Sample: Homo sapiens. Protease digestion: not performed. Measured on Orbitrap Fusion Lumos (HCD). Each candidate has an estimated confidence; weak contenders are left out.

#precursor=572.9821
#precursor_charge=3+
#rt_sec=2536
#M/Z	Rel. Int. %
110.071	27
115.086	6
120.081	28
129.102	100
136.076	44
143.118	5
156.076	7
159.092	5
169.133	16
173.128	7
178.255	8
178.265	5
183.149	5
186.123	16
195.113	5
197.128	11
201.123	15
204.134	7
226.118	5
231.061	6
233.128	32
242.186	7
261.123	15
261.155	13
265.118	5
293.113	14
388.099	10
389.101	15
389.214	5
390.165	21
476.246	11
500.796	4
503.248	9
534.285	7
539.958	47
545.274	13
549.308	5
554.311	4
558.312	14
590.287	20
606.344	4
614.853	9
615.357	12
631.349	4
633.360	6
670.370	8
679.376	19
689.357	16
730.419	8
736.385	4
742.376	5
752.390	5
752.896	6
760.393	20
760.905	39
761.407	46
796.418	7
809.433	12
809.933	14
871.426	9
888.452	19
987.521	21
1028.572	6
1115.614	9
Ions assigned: y2 +KG = 204.13; y3 +G = 261.16; y4 +Q = 389.21; y4^2 = 195.11; y5 +S = 476.25; y6 +N = 590.29; y7 +V = 689.36; y8 +A = 760.39; y9 +Q = 888.45; y10 +V = 987.52; y11 +K = 1115.61; y11^2 = 558.31; y12^2 +I = 614.85; y13^2 +E = 679.38; y14^2 +Y = 760.91; y15^2 +P = 809.43; y15^3 = 539.96; b2 +VP = 197.13; b6 = 730.42; b9 +VQA = 1028.57; y2-H2O = 186.12; y8-H2O = 742.38; y9-NH3 = 871.43; y11-H2O^2 = 549.31; y12-NH3^2 = 606.34; y13-H2O^2 = 670.37; y14-NH3^2 = 752.39; a2 = 169.13; int(PYE) = 390.17; int(PYEI) = 503.25; int(PYEIK) = 631.35; immonium Y = 136.08; y12^2 13C = 615.36; y14-NH3^2 13C = 752.90; y14^2 13C = 761.41; y15^2 13C = 809.93
Best candidate: VPYEIKVQAVNSQGKG
Probability: 99%
Mods: none
Chemical formula: C76H125N21O24
Matched intensity: 59%
Bond coverage: 14 of 15
Protein: Neural cell adhesion molecule L1 (L1CAM, P32004)
Organism: Homo sapiens
Stretches of unproven order: K15-G16